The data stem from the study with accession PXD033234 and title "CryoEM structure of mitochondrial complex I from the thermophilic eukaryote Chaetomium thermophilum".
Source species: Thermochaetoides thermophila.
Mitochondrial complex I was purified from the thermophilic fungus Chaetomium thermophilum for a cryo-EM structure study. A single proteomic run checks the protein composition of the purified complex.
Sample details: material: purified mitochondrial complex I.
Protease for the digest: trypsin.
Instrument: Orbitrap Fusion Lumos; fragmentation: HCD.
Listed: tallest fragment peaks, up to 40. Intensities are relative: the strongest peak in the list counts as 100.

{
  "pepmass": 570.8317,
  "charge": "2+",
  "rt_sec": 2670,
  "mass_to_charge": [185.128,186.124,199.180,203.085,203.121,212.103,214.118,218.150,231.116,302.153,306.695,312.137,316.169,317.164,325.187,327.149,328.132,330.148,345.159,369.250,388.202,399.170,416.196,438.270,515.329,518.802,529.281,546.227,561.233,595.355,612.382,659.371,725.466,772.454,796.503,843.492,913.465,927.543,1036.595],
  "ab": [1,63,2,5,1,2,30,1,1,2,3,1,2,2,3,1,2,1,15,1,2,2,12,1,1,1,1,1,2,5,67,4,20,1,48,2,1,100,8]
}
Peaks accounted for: 515.329: y4; 612.382: y5; 306.695: y5(2+); 725.466: y6; 796.503: y7; 927.543: y8; 214.118: b2; 345.159: b3; 416.196: b4; 529.281: b5; 595.355: y5-NH3; 327.149: b3-H2O; 328.132: b3-NH3; 399.170: b4-NH3; 186.124: a2; 317.164: a3; 388.202: a4; 185.128: internal AI; 203.085: internal MA; 203.121: internal VM-CO; 212.103: internal PN; 231.116: internal VM; 302.153: internal VMA; 316.169: internal MAI; 325.187: internal IPN; 438.270: internal IPNI
Candidate: NVMAIPNILR
Confidence in the match: 99%
Mods: none; Molecular formula: C50H89N15O13S; Theoretical neutral mass: 1139.6485 Da; Precursor mass error: +0.3 ppm; Explained intensity: 94%; From protein: Cation-transporting ATPase-like protein (CTHT_0032200, G0S4Z4); Location: 1027-1036; Protein's organism: Chaetomium thermophilum